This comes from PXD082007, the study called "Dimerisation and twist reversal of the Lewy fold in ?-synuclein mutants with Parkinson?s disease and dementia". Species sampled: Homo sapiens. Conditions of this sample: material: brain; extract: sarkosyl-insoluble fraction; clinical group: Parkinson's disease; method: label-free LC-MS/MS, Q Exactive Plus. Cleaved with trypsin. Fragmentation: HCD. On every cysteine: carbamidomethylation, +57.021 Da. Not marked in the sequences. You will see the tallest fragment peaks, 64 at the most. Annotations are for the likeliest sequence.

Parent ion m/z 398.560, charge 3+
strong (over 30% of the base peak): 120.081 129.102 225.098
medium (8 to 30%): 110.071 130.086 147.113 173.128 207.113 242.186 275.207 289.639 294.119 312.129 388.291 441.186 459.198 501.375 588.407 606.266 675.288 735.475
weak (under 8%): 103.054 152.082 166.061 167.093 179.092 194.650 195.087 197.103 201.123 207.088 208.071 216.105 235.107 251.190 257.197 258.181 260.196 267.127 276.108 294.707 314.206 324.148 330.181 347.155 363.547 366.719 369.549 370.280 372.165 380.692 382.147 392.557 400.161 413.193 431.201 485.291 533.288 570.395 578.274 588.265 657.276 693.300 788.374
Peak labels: 110.071 [imm H], 120.081 [imm F], 129.102 [y1-H2O], 130.086 [y1-NH3], 147.113 [y1], 173.128 [internal SL-CO], 194.650 [y3++], 197.103 [a2], 201.123 [internal SL], 207.088 [b2-H2O], 207.113 [internal SF-CO], 225.098 [b2], 235.107 [internal SF], 242.186 [internal LK], 251.190 [y4++], 257.197 [y2-H2O], 258.181 [y2-NH3], 275.207 [y2], 294.119 [b3-H2O], 294.707 [y5++], 312.129 [b3], 314.206 [internal SLL], 347.155 [b6++], 369.549 [y9+++], 370.280 [y3-H2O], 372.165 [internal HSF], 388.291 [y3], 392.557 [prec-H2O+++], 431.201 [a4], 441.186 [b4-H2O], 459.198 [b4], 485.291 [y8++], 501.375 [y4], 570.395 [y5-H2O], 578.274 [a5], 588.407 [y5], 606.266 [b5], 675.288 [b6-H2O], 693.300 [b6], 735.475 [y6], 788.374 [b7-H2O]
Peptide call: SHSFFSLLKK
Assignment confidence: 99%
Mods: none; Chemical formula: C57H88N14O14; Share of listed intensity explained: 88%